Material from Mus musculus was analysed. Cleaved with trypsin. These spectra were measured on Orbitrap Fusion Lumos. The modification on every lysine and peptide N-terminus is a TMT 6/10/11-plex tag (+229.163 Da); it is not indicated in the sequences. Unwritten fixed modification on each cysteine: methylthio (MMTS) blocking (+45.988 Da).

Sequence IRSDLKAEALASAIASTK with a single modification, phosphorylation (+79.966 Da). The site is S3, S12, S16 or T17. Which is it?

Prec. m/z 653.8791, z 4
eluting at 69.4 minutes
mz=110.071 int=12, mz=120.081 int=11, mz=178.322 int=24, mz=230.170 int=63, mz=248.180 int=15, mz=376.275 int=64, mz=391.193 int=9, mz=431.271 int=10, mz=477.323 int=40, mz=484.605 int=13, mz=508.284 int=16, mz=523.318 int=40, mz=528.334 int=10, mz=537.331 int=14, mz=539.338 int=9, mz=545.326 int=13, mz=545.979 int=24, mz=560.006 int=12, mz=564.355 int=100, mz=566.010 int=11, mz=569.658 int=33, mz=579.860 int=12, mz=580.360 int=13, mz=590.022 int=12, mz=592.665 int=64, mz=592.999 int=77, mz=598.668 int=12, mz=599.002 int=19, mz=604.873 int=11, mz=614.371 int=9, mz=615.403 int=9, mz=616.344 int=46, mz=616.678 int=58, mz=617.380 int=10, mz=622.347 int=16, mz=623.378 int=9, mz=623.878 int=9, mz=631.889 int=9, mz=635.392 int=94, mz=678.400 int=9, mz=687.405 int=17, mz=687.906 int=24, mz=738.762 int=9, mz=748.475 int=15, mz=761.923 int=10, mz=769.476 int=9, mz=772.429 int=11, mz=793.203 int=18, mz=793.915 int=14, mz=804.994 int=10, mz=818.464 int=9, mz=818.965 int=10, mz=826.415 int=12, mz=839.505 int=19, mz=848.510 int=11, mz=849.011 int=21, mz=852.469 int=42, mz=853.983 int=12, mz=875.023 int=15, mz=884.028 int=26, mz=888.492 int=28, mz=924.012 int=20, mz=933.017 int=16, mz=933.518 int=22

Judged by b(9)+++ at 508.284, b(10)+++ at 545.979 and b(11)+++ at 569.658, the fit is to S3 and not to S12. There is a fit between y(3) at 564.355, b(11)+++ at 569.658 and y(4) at 635.392 and S3, and none between y(3) at 564.355, b(11)+++ at 569.658 and y(4) at 635.392 and S16. y(2) at 477.323, y(3) at 564.355 and y(4) at 635.392 can be matched with the modification on S3, but not with it on T17. Assigned site S3: IRS[Phospho]DLKAEALASAIASTK.

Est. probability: 0.99
Ions assigned: 564.355 = y(3), 635.392 = y(4), 376.275 = y(1), 230.170 = cleaved tag, 477.323 = y(2), 569.658 = b(11)+++, 888.492 = b(12)-H2O++, 884.028 = b(13)-H3PO4++, 545.979 = b(10)+++, 933.518 = b(13)++ 13C, 849.011 = b(12)-H3PO4++ 13C, 924.012 = b(13)-H2O++, 599.002 = b(12)+++ 13C, 933.017 = b(13)++, 508.284 = b(9)+++, 622.347 = b(13)+++, 748.475 = y(5), 484.605 = b(8)+++, 853.983 = b(11)++, 598.668 = b(12)+++, 848.510 = b(12)-H3PO4++, 617.380 = y(4)-H2O, 761.923 = b(9)++, 818.965 = b(10)++ 13C, 804.994 = b(11)-H3PO4++, 391.193 = b(4)++, 769.476 = b(10)-H3PO4++, 818.464 = b(10)++